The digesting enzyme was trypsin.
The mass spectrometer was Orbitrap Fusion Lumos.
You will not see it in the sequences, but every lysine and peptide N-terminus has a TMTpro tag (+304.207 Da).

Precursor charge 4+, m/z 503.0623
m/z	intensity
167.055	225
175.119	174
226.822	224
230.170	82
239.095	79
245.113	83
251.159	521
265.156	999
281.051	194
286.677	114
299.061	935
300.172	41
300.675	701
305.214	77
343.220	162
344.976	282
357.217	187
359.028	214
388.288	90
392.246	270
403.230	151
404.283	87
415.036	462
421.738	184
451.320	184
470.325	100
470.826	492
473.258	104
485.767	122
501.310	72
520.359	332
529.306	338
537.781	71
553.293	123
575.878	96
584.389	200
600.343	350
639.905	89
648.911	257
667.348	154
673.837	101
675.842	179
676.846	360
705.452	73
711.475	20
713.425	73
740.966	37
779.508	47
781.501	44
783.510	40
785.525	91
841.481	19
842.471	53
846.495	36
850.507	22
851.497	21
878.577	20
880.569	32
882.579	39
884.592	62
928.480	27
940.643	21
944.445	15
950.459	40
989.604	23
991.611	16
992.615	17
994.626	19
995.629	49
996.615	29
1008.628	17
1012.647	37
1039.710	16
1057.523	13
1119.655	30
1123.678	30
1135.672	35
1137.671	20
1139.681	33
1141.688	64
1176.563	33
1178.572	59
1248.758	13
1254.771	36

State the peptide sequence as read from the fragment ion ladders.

A precursor at m/z 503.0623 with charge 4+ means a neutral mass of 2008.220 Da.

y-ion series, C-terminus onward, starting at 19.018 (water plus a proton):
y1 451.320: +432.302 = K(+304.21)
y3 940.643: +489.323 = a gap that could be G + K(+304.21)
y4 1039.710: +99.067 = V
Step from the final y ion to the whole peptide (MH+): 969.52 = a gap, left open

Reading from the N-terminal end, the b series starts at a proton (1.007):
b1 392.246: +391.239 = S with the terminal +304.21
b2 529.306: +137.060 = H
b3 600.343: +71.037 = A
b4 713.425: +113.082 = L/I
b5 842.471: +129.046 = E

Across the two ladders, b 842.471 to the complement of y 1039.710: 128.05 = Q

These steps get as far as SHALEQV[gap 489.323]K, leaving the gaps open. Any L could be I.

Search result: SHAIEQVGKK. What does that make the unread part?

The gap of 489.323 is GK(+304.21), calculated 489.324.
Its calculated mass is 2008.225 Da, and the precursor gives 2008.220.

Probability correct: 99%
Annotation:
- b2++, 265.156
- b3++, 300.675
- intact tag, 305.214
- b4++, 357.217
- b1, 392.246
- b5++, 421.738
- y1, 451.320
- y3++, 470.826
- b6++, 485.767
- a2, 501.310
- y4++, 520.359
- b2, 529.306
- y5-NH3++, 575.878
- y5++, 584.389
- b3, 600.343
- y6-H2O++, 639.905
- y6++, 648.911
- y7++, 705.452
- b4, 713.425
- y8++, 740.966
- b5, 842.471
- y3, 940.643
- y4, 1039.710